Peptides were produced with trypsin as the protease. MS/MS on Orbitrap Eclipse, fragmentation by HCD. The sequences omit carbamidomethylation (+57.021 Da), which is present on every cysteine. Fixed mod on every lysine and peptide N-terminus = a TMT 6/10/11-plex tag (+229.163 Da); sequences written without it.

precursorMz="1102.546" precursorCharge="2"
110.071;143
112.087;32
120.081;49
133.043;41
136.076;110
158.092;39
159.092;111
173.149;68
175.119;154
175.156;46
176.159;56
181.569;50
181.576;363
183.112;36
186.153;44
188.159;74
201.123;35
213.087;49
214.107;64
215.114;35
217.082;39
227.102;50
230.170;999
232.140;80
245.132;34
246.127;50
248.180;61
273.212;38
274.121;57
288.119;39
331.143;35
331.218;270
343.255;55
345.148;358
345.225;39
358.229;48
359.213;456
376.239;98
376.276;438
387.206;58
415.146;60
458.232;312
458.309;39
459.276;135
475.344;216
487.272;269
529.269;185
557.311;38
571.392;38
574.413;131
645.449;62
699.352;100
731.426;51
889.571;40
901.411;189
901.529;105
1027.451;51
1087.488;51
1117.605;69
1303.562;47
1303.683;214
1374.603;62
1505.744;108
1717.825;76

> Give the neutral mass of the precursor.
2203.077 Da, which is the difference m/z − 1.00728 multiplied by 2.

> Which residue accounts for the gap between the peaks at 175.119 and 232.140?
The gap amounts to 57.021; the matching residue is glycine (G) at residue mass 57.021.

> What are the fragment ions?
y1 +R	175.119
y2 +G	232.140
y3 +I	345.225
y4 +L	458.309
y5 +L	571.392
y6 +C	731.426
y8 +AV	901.529
y10 +SE	1117.605
y11 +W	1303.683
y13 +SD	1505.744
y15 +PD	1717.825
b1 +E	359.213
b2 +Q	487.272
b4 +PD	699.352
b6 +SD	901.411
b7 +W	1087.488
b9 +SE	1303.562
b10 +A	1374.603
y1-NH3	158.092
y2-NH3	215.114
a1	331.218
a2	459.276
internal-SEA	288.119
internal-AVC	331.143
internal-CLL	387.206
internal-PDSD	415.146
Imm-R-NH3	112.087
Imm-C(cam)	133.043
Imm-W	159.092
tag ion	230.170

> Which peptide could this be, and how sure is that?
{"EQPDSDWSEAVCLLIGR": 0.99}

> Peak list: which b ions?
b1, b2, b4, b6, b7, b9 and b10.